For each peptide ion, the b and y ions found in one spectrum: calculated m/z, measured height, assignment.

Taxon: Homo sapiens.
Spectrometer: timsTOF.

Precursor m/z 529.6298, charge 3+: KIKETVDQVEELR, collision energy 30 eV
[942.525,384] [b8]
[888.442,546] [y7]
[814.467,623] [b7]
[773.415,939] [y6]
[673.352,512] [y11++]
[645.357,897] [y5]
[600.372,444] [b5]
[546.288,999] [y4]
[471.766,879] [b8++]
[417.246,922] [y3]

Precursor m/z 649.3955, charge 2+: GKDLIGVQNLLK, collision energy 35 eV
[1151.678,114] [b11]
[1112.667,502] [y10]
[1038.594,262] [b10]
[997.640,196] [y9]
[925.510,132] [b9]
[884.556,238] [y8]
[811.467,178] [b8]
[771.472,999] [y7]
[714.451,111] [y6]
[683.409,129] [b7]
[615.382,187] [y5]
[584.340,144] [b6]
[527.319,42] [b5]
[487.324,259] [y4]
[414.235,798] [b4]
[373.281,156] [y3]
[301.151,364] [b3]
[260.197,169] [y2]
[186.124,361] [b2]

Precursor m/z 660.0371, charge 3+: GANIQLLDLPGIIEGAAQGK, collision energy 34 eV
[943.521,366] [y10]
[886.499,999] [y9]
[825.446,889] [b8]
[710.420,695] [b7]
[660.331,926] [y7]
[577.332,402] [y12++]
[531.289,853] [y6]
[484.251,804] [b5]
[472.264,816] [y10++]

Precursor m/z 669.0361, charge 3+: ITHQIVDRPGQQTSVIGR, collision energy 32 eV
[1042.564,270] [y10]
[946.508,174] [y17++]
[945.511,121] [y9]
[915.995,47] [b17++]
[895.985,212] [y16++]
[888.490,68] [y8]
[887.484,158] [b16++]
[827.455,854] [y15++]
[807.436,98] [b7]
[781.408,163] [b14++]
[763.426,999] [y14++]
[760.431,75] [y7]
[737.892,174] [b13++]
[706.884,650] [y13++]
[692.409,273] [b6]
[687.368,160] [b12++]
[657.350,177] [y12++]
[632.373,119] [y6]
[623.339,98] [b11++]
[599.836,221] [y11++]
[593.341,426] [b5]
[531.325,102] [y5]
[521.786,151] [y10++]
[482.272,203] [b8++]
[480.257,384] [b4]
[444.293,186] [y4]
[352.198,151] [b3]

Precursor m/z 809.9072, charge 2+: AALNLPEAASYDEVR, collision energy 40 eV
[1249.606,319] [y11]
[1136.522,717] [y10]
[1039.469,811] [y9]
[910.427,485] [y8]
[851.462,405] [b9]
[839.389,514] [y7]
[780.425,442] [b8]
[768.352,673] [y6]
[681.320,673] [y5]
[580.345,630] [b6]
[483.293,999] [b5]
[370.208,536] [b4]
[256.166,977] [b3]

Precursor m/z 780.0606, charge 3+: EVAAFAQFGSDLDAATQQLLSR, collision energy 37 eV
[1351.616,303] [b13]
[1215.669,260] [y11]
[1123.505,260] [b11]
[1102.585,372] [y10]
[987.558,112] [y9]
[921.446,244] [b9]
[916.521,521] [y8]
[910.961,377] [y17++]
[875.442,303] [y16++]
[864.425,112] [b8]
[845.484,792] [y7]
[811.413,330] [y15++]
[744.436,808] [y6]
[737.878,739] [y14++]
[717.357,250] [b7]
[616.378,999] [y5]
[589.298,441] [b6]
[518.261,468] [b5]
[494.283,457] [y9++]
[488.319,521] [y4]
[458.764,457] [y8++]
[423.246,436] [y7++]
[375.235,611] [y3]
[372.722,531] [y6++]
[371.193,106] [b4]
[300.155,696] [b3]
[262.151,829] [y2]
[229.118,250] [b2]

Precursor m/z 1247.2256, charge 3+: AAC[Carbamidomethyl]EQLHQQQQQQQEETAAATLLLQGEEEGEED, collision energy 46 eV
[1424.188,510] [b25++]
[1360.611,365] [y12]
[1303.617,503] [b23++]
[1247.527,591] [y11]
[1247.075,474] [b22++]
[1194.532,678] [b10]
[1190.533,387] [b21++]
[1140.009,539] [b20++]
[1134.443,999] [y10]
[1104.490,525] [b19++]
[1068.972,554] [b18++]
[1021.359,912] [y9]
[982.929,460] [b16++]
[918.408,853] [b15++]
[893.301,984] [y8]
[789.858,605] [b13++]
[597.770,467] [b10++]
[578.194,401] [y5]
[560.213,197] [b5]
[263.087,547] [y2]

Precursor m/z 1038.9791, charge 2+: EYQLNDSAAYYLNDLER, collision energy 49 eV
[1543.702,75] [y13]
[1431.643,612] [b12]
[1429.659,306] [y12]
[1314.632,435] [y11]
[1227.600,591] [y10]
[1156.563,156] [y9]
[1155.495,394] [b10]
[1085.526,503] [y8]
[992.432,428] [b9]
[922.463,401] [y7]
[921.395,999] [b8]
[850.358,489] [b7]
[763.326,557] [b6]
[759.400,469] [y6]
[646.315,347] [y5]
[534.256,285] [b4]
[532.273,347] [y4]
[421.172,584] [b3]
[417.246,462] [y3]
[293.113,557] [b2]

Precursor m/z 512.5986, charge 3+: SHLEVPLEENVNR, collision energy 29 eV
[1034.515,67] [b9]
[905.473,78] [b8]
[873.442,142] [y7]
[776.430,159] [b7]
[760.358,463] [y6]
[663.346,191] [b6]
[631.316,449] [y5]
[566.293,999] [b5]
[502.273,324] [y4]
[485.751,226] [y8++]
[467.225,327] [b4]
[388.230,177] [y3]
[338.182,209] [b3]
[332.177,258] [b6++]

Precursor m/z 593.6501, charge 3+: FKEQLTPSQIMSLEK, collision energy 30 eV
[1172.631,302] [b10]
[1059.547,369] [b9]
[1032.539,528] [y9]
[935.487,579] [y8]
[931.488,220] [b8]
[848.455,476] [y7]
[816.437,241] [y14++]
[747.404,420] [b6]
[720.396,999] [y6]
[646.356,210] [b5]
[607.312,753] [y5]
[567.297,394] [y10++]
[533.272,353] [b4]
[516.773,604] [y9++]
[476.271,405] [y4]
[466.248,481] [b8++]
[424.731,400] [y7++]
[405.213,200] [b3]
[389.239,440] [y3]
[374.205,379] [b6++]
[304.160,559] [y5++]
[276.171,353] [b2]
[267.140,394] [b4++]

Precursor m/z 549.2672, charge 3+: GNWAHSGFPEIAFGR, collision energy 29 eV
[1083.464,226] [b10]
[1080.547,182] [y10]
[857.369,512] [b8]
[789.425,300] [y7]
[710.300,44] [b7]
[692.373,605] [y6]
[653.279,335] [b6]
[566.247,300] [b5]
[563.330,379] [y5]
[477.714,418] [b9++]
[450.246,999] [y4]
[395.216,453] [y7++]
[379.209,354] [y3]

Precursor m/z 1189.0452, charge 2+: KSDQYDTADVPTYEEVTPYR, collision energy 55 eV
[1254.600,662] [y10]
[1157.547,95] [y9]
[1123.490,452] [b10]
[1024.422,715] [b9]
[635.351,379] [y5]
[459.220,999] [b4]
[435.235,452] [y3]

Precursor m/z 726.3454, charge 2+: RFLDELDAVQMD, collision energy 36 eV
[1187.605,230] [b10]
[1059.547,999] [b9]
[960.479,891] [b8]
[889.441,683] [b7]
[774.414,532] [b6]
[661.330,352] [b5]
[563.249,65] [y5]
[532.288,647] [b4]
[417.261,187] [b3]
[393.144,467] [y3]
[265.085,151] [y2]